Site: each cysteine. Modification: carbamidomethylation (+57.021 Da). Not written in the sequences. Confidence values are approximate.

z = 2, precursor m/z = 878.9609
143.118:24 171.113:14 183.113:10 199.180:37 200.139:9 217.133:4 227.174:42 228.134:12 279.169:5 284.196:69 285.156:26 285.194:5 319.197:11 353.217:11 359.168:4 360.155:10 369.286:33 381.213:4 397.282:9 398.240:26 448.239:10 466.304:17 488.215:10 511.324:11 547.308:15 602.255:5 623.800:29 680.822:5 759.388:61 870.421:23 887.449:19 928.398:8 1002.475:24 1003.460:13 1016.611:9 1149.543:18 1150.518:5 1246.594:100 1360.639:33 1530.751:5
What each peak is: 143.12 is internal LG-CO | 171.11 is internal LG | 199.18 is a2+ | 200.14 is y2-H2O+ | 227.17 is b2+ | 228.13 is internal IN | 284.20 is b3+ | 285.16 is internal GIN | 319.20 is y3+ | 360.16 is internal PFD | 369.29 is a4+ | 397.28 is b4+ | 398.24 is internal LGIN | 448.24 is y4+ | 488.22 is internal PFDQ | 511.32 is b5+ | 547.31 is y5+ | 623.80 is y11++ | 680.82 is y12++ | 759.39 is y7+ | 870.42 is y8-NH3+ | 887.45 is y8+ | 1002.48 is y9+ | 1149.54 is y10+ | 1246.59 is y11+ | 1360.64 is y12+ | 1530.75 is y14+
Likeliest peptide: LLGINPFDQPDVETAK
Reliability: confident, 99%
Alternative assignments: none
Modifications: none; Calculated mass: 1755.9043 Da; Mass error: +1.7 ppm; Bond coverage: 11 of 15; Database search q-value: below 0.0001; Organism: Amycolatopsis mediterranei

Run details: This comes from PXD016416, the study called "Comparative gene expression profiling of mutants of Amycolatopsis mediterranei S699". Sample origin: Amycolatopsis mediterranei S699. Cells lysed in SDS/DTT buffer with heat-freeze cycles and bead beating, acetone/TCA precipitation, trypsin digestion (in-solution or in-gel), nanoLC C18 reversed-phase with data-dependent MS/MS on an Orbitrap. Sample conditions: material: cells. Enzyme: trypsin. Measurements were performed with Q Exactive as the instrument.